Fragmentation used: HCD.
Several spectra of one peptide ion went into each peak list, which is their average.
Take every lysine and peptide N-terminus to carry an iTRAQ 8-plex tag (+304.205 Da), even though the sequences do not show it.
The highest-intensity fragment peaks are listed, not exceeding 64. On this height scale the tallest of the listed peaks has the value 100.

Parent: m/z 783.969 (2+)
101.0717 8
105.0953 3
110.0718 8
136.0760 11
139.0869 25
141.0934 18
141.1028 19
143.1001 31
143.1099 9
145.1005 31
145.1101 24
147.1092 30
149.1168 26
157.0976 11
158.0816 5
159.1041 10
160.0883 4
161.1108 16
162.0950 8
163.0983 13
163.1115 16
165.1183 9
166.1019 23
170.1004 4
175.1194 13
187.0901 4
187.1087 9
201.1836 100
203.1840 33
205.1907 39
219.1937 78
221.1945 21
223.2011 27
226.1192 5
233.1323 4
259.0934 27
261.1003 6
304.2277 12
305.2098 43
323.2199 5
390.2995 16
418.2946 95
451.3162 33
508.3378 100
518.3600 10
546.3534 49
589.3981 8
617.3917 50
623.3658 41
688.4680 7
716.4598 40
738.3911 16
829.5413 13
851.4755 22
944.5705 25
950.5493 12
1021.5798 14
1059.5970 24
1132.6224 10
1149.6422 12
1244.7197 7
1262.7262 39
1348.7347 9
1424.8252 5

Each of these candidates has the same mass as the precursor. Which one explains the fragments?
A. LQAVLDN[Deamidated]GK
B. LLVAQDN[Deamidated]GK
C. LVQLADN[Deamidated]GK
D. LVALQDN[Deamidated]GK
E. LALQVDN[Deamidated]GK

LQAVLDN[Deamidated]GK (A). Matched b and y ions by option: 15 for A, 9 for B, 9 for C, 9 for D and 9 for E.

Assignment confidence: 0.99
Ions assigned: 508.3378 = y2; 418.2946 = b1; 617.3917 = b3; 546.3534 = b2; 305.2098 = cleaved tag; 623.3658 = y3; 716.4598 = b4; 451.3162 = y1; 944.5705 = b6; 1059.5970 = b7; 851.4755 = y5; 738.3911 = y4; 390.2995 = a1; 1021.5798 = y7; 829.5413 = b5; 950.5493 = y6; 1149.6422 = y8; 1132.6224 = y8-17; 518.3600 = a2; 589.3981 = a3; 101.0717 = immonium Q; 688.4680 = a4